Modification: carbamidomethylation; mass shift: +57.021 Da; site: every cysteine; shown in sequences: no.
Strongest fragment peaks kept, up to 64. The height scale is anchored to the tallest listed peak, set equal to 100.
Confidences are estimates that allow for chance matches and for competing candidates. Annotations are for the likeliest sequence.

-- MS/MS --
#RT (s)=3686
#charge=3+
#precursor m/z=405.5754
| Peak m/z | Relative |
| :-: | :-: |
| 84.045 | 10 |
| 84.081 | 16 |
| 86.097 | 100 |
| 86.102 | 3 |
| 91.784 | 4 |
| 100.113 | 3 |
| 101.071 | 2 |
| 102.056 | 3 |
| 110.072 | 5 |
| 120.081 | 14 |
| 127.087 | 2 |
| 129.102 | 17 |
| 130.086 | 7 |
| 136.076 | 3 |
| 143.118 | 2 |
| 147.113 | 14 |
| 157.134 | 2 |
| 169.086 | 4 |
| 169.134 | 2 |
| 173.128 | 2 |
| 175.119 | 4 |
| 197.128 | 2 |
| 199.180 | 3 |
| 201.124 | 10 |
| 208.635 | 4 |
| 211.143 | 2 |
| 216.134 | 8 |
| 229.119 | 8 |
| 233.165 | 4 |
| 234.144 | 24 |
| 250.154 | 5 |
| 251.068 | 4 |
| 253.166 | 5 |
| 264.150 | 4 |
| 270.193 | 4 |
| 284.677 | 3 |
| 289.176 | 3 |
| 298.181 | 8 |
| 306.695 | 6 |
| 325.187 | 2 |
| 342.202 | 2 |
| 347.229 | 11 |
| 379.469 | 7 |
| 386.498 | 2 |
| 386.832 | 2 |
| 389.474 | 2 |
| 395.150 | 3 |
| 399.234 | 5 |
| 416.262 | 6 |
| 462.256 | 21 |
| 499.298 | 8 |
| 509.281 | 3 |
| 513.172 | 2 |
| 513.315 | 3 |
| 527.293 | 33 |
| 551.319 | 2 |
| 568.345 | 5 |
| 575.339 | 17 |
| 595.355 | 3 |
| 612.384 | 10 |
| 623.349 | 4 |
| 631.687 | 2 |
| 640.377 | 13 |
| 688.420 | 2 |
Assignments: 84.05 -> imm(E-H2O); 84.08 -> imm(K-NH3); 86.10 -> imm(L/I); 101.07 -> imm(Q); 102.06 -> imm(E); 127.09 -> b2-NH3++; 129.10 -> y1-H2O; 130.09 -> y1-NH3; 147.11 -> y1; 173.13 -> internal-LS-CO; 201.12 -> internal-LS; 216.13 -> y2-H2O; 229.12 -> internal-LD; 234.14 -> y2; 253.17 -> b2-NH3; 264.15 -> b4++; 270.19 -> b2; 342.20 -> internal-ILD; 347.23 -> y3; 399.23 -> b3; 462.26 -> y4; 499.30 -> a4; 509.28 -> b4-H2O; 527.29 -> b4; 551.32 -> y9++; 575.34 -> y5; 612.38 -> a5; 623.35 -> b5-NH3; 640.38 -> b5; 688.42 -> y6
Likeliest peptide: LREQILDLSK
Confidence: secure
PTMs: none | Monoisotopic mass: 1213.7030 Da

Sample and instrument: The sample analysed here came from Mus musculus. Sample conditions: material: retina; genotype: wild type; health: healthy; time: postnatal day 38; setting: dark rearing to postnatal day 28, then cyclic light rearing for 9 days; sex: female. Enzyme: trypsin. Spectra from Q Exactive, fragmentation method HCD.